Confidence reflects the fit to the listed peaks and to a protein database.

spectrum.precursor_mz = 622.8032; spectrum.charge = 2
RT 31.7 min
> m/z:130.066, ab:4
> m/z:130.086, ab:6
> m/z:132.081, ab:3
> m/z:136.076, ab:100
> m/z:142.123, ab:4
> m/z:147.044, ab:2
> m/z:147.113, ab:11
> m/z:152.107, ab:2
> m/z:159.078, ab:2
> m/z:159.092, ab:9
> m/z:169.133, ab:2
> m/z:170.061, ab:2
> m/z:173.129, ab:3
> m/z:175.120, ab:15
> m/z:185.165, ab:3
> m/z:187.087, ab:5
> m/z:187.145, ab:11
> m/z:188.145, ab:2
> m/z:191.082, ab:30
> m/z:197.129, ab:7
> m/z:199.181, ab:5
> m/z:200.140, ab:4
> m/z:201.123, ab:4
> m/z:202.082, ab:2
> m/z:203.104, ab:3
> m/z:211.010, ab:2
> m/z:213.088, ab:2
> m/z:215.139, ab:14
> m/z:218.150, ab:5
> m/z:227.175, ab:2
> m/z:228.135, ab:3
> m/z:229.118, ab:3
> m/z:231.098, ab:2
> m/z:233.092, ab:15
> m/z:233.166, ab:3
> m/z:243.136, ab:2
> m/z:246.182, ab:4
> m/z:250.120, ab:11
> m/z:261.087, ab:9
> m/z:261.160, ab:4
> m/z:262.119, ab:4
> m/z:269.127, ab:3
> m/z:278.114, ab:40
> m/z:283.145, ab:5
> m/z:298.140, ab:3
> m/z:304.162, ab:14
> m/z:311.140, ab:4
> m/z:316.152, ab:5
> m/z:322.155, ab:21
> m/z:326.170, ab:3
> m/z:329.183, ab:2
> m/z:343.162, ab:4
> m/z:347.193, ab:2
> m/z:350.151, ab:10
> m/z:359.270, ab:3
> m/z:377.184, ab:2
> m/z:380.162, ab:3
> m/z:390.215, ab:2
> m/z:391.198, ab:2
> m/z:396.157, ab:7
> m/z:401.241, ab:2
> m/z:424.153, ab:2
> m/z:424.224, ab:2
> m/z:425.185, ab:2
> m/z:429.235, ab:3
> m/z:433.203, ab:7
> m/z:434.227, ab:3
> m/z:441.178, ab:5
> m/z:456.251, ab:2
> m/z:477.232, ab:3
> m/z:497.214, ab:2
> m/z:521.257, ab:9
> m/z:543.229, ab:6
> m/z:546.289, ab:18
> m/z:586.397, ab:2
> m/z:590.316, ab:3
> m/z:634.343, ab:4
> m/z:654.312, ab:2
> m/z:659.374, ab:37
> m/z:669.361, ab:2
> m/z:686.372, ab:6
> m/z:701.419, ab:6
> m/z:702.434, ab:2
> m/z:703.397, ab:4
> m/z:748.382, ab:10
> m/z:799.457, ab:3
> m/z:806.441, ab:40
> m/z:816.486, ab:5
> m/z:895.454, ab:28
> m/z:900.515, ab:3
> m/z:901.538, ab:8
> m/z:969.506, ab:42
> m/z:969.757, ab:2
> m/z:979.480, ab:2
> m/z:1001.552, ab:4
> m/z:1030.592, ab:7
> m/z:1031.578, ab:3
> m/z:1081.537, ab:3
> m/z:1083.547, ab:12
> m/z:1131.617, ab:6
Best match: YWFNISSEAK (prob. 0.99)
Modified residues: none
Mass error: +3.6 ppm
Share of listed intensity explained: 30%
Cleavages seen: 9 of 9
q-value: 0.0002
Observed mass: 1243.592 Da
Stretches of unproven order: none
Marked peaks: 147.11 -> y1, 218.15 -> y2, 347.19 -> y3, 434.23 -> y4, 521.26 -> y5, 634.34 -> y6, 748.38 -> y7, 895.45 -> y8, 1081.54 -> y9, 350.15 -> b2, 497.21 -> b3, 130.09 -> y1-17, 200.14 -> y2-18, 201.12 -> y2-17, 329.18 -> y3-18, 322.16 -> a2, 136.08 -> Y immonium, 159.09 -> W immonium

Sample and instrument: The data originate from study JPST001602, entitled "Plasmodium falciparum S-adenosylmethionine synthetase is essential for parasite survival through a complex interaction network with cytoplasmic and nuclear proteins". Sample conditions: organism: Plasmodium falciparum; strain: NF54; extract: streptavidin pull-down of biotinylated proteins; method: nanoLC-MS/MS Orbitrap Exploris 480 DDA positive mode. The proteins were cleaved with trypsin. Fragmentation: HCD.